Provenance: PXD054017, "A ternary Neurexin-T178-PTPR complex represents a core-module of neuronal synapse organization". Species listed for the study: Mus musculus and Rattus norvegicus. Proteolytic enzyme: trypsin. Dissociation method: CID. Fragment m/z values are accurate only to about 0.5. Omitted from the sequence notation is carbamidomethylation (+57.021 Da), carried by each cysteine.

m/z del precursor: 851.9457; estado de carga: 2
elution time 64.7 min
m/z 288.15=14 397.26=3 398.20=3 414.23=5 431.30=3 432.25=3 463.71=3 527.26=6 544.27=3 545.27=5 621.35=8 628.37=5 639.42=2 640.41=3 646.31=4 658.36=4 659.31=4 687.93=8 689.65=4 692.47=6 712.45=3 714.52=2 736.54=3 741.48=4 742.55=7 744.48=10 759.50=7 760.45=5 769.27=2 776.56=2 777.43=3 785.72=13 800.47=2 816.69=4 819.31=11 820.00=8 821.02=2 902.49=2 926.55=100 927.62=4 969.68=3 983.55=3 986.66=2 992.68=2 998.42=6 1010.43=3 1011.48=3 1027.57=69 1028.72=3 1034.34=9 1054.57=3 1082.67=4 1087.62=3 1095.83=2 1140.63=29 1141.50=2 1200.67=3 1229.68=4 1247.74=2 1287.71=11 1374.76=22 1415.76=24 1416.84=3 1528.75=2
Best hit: NTISFITPHAFADLR
Assignment confidence: 99%
Next best: none in contention
Mods: none; Calculated mass: 1701.8839 Da; Precursor mass error: -4.1 ppm; Intensity explained: 70%; Bonds covered: 11 of 14; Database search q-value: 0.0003; Order not shown by the fragments: N1-T2, P8-H9, A12-D13
Peak identities:
* 926.55 = y8
* 1027.57 = y9
* 1140.63 = y10
* 1415.76 = b13
* 1374.76 = y12
* 288.15 = y2
* 1287.71 = y11
* 744.48 = y13(2+)
* 621.35 = y5
* 687.93 = y12(2+)
* 759.50 = b7-H2O
* 692.47 = y6
* 545.27 = b5-H2O
* 658.36 = b6-H2O
* 927.62 = y8+i
* 1082.67 = b10
* 1229.68 = b11
* 983.55 = a9
* 1028.72 = y9+i
* 398.20 = b4-H2O
* 1011.48 = b9
* 777.43 = b7
* 1416.84 = b13+i
* 1054.57 = a10
* 1528.75 = b14
* 1141.50 = y10+i